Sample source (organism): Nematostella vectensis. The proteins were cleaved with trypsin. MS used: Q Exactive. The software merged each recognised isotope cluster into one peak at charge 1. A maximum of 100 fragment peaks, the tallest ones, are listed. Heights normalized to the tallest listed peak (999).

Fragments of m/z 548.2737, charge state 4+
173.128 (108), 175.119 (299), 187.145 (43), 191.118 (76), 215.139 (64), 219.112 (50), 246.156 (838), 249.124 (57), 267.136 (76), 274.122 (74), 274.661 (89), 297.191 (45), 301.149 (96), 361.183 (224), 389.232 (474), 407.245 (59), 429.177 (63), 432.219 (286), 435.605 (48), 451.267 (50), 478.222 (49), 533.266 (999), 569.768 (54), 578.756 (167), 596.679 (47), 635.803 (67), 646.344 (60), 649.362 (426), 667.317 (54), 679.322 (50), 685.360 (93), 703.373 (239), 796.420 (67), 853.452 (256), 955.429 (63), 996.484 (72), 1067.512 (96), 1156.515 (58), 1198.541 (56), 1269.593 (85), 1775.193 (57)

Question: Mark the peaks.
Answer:
ion	m/z
y1	175.119
y2	246.156
y3	361.183
y4	432.219
y5	533.266
y5^2	267.136
y6	646.344
y7	703.373
b2	274.122
b9	1067.512
b10	1198.541
b11	1269.593
y7-H2O	685.360
internal-TL-CO	187.145
internal-AF-CO	191.118
internal-TL	215.139
internal-AF	219.112

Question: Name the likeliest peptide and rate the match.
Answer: IC[Carbamidomethyl]TLDDHVLMAFAGLTADAR
Confidence: very high, 99%

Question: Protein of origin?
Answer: Proteasome subunit alpha type (NEMVEDRAFT_v1g179894, A7RMQ8), residues 64 to 83.